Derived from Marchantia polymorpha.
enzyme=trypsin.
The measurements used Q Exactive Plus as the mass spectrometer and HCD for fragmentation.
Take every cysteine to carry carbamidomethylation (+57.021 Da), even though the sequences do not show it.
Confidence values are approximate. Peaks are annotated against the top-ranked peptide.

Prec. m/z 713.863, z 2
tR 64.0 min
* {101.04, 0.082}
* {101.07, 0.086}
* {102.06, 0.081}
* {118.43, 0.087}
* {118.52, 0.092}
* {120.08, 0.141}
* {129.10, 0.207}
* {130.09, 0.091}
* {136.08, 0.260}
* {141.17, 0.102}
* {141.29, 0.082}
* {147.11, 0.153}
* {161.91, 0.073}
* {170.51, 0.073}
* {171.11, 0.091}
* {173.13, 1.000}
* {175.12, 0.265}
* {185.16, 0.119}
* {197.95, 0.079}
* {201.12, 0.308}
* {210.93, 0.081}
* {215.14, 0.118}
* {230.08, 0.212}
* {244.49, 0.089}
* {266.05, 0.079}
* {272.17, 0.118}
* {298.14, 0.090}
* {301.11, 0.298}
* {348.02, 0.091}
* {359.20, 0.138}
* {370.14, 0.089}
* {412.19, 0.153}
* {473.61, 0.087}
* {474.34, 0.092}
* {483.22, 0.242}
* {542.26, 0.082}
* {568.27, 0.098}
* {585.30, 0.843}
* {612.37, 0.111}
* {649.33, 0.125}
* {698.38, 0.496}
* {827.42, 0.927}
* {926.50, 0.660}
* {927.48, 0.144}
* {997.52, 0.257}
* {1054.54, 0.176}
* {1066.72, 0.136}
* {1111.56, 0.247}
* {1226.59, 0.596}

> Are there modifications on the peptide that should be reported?
No, none to report.

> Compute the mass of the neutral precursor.
Taking the proton mass 1.00728 off the m/z and then multiplying by 2 gives 1425.711 Da.

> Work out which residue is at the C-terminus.
R (arginine).

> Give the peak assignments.
102.06 (E immonium), 171.11 (int AV), 173.13 (a2+), 175.12 (y1+), 201.12 (b2+), 230.08 (int DGG), 272.17 (y2+), 298.14 (b3-H2O+), 301.11 (int DGGA), 359.20 (y3+), 412.19 (b5-H2O+), 483.22 (b6-H2O+), 568.27 (y5-NH3+), 585.30 (y5+), 698.38 (y6+), 827.42 (y7+), 926.50 (y8+), 997.52 (y9+), 1054.54 (y10+), 1111.56 (y11+), 1226.59 (y12+)

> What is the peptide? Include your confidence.
SIDGGAVELPESPR, confident

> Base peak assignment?
That peak, m/z 173.13, is a2+: the first 2 residues (SI), charge 1+, minus CO.

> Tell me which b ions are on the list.
b2.

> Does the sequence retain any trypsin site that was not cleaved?
No.

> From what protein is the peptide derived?
Phospholipase D (AXG93_1080s1050, A0A176W3U9), residues 474 to 487; the same sequence is also encoded elsewhere (other genes: 1).